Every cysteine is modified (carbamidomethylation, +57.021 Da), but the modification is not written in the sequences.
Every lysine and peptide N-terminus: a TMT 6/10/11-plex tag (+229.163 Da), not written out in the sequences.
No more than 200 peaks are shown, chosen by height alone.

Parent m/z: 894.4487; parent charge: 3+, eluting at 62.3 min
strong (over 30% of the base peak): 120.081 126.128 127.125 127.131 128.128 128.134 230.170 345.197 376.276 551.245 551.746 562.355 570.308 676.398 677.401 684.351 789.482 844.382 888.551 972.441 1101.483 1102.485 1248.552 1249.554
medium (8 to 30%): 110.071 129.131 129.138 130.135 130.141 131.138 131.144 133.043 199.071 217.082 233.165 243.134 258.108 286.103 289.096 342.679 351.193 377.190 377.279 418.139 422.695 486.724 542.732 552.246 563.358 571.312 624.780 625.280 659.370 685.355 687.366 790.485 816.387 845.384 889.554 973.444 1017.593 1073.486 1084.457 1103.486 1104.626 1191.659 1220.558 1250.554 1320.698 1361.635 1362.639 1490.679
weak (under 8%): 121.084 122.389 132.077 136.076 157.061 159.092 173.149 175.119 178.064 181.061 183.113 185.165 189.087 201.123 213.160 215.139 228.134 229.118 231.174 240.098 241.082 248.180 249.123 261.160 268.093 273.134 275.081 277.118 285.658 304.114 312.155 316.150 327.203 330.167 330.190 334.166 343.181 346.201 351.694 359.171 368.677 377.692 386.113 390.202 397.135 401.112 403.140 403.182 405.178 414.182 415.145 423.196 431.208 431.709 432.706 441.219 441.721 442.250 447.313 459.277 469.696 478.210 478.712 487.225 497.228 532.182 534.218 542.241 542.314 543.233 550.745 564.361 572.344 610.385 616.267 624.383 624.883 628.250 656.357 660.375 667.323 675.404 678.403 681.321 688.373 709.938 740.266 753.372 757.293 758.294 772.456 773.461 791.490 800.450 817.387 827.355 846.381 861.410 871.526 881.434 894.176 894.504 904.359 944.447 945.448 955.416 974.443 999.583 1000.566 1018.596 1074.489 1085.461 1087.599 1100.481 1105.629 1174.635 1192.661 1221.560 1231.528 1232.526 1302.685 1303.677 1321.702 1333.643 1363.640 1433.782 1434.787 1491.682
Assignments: 376.276 y1+; 562.355 y2+; 676.398 y3+; 789.482 y4+; 888.551 y5+; 1017.593 y6+; 1104.626 y7+; 1191.659 y8+; 1320.698 y9+; 1433.782 y10+; 345.197 b1+; 442.250 b2+; 570.308 b3+; 684.351 b4+; 844.382 b5+; 972.441 b6+; 1101.483 b7+; 1248.552 b8+; 1361.635 b9+; 1490.679 b10+; 659.370 y3-NH3+; 330.190 y3-NH3++; 772.456 y4-NH3+; 871.526 y5-NH3+; 999.583 y6-H2O+; 1000.566 y6-NH3+; 1087.599 y7-NH3+; 1174.635 y8-NH3+; 1302.685 y9-H2O+; 1303.677 y9-NH3+; 667.323 b4-NH3+; 827.355 b5-NH3+; 955.416 b6-NH3+; 1084.457 b7-NH3+; 1231.528 b8-NH3+; 542.314 a3+; 656.357 a4+; 816.387 a5+; 944.447 a6+; 1073.486 a7+; 1220.558 a8+; 1333.643 a9+; 185.165 VI-CO internal; 189.087 ES-CO internal; 199.071 ES-H2O internal; 201.123 EV-CO internal; 213.160 VI internal; 215.139 LE-CO internal; 217.082 ES internal; 228.134 IN internal; 229.118 EV internal; 233.165 FL-CO internal; 240.098 QE-H2O internal; 243.134 LE internal; 249.123 EF-CO internal; 258.108 QE internal; 261.160 FL internal; 275.081 NC internal; 277.118 EF internal; 286.103 ESS-H2O internal; 289.096 CQ internal; 304.114 ESS internal; 312.155 LES-H2O internal; 316.150 SEV internal; 327.203 VIN internal; 330.167 LES internal; 390.202 EFL internal; 403.140 QNC internal; 403.182 SSEV internal; 405.178 QEF internal; 418.139 CQE internal; 532.182 NCQE internal; 628.250 PQNCQ internal; 757.293 PQNCQE internal; 120.081 imm F; 133.043 imm C(cam); 159.092 imm W; 230.170 intact tag; 126.128 tag reporter; 127.125 tag reporter; 127.131 tag reporter; 128.128 tag reporter; 128.134 tag reporter; 129.131 tag reporter; 129.138 tag reporter; 130.135 tag reporter; 130.141 tag reporter; 131.138 tag reporter; 131.144 tag reporter; 121.084 imm F isotope; 231.174 intact tag isotope; 346.201 b1+ isotope; 377.279 y1+ isotope; 563.358 y2+ isotope; 564.361 y2+ 2nd isotope; 571.312 b3+ isotope; 660.375 y3-NH3+ isotope; 677.401 y3+ isotope; 678.403 y3+ 2nd isotope; 685.355 b4+ isotope; 758.294 PQNCQE internal isotope; 773.461 y4-NH3+ isotope; 790.485 y4+ isotope; 791.490 y4+ 2nd isotope; 817.387 a5+ isotope; 845.384 b5+ isotope; 846.381 b5+ 2nd isotope; 889.554 y5+ isotope; 945.448 a6+ isotope; 973.444 b6+ isotope; 974.443 b6+ 2nd isotope; 1018.596 y6+ isotope; 1074.489 a7+ isotope; 1085.461 b7-NH3+ isotope; 1102.485 b7+ isotope; 1103.486 b7+ 2nd isotope; 1105.629 y7+ isotope; 1192.661 y8+ isotope; 1221.560 a8+ isotope; 1232.526 b8-NH3+ isotope; 1249.554 b8+ isotope; 1250.554 b8+ 2nd isotope; 1321.702 y9+ isotope; 1362.639 b9+ isotope; 1363.640 b9+ 2nd isotope; 1434.787 y10+ isotope; 1491.682 b10+ isotope
Ranked matches: {"DPQNCQEFLESSEVINWK": "99%"}
Mods: only the fixed ones
Formula: C112[13C]8H183N27[15N]2O38S
Mass error: +1.3 ppm
Explained intensity: 80%
Bond coverage: 17 of 17
From protein: Glycine N-acyltransferase (Glyat, Q91XE0)
Taxon: Mus musculus
Stretches of unproven order: none

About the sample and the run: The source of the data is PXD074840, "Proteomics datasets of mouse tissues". In terms of species, the sample is from Mus musculus. Experimental condition: strain: C57BL/6N; sex: male and female mixed in TMT set. Cleaved with trypsin. Instrument: Orbitrap Exploris 240; fragmentation: HCD.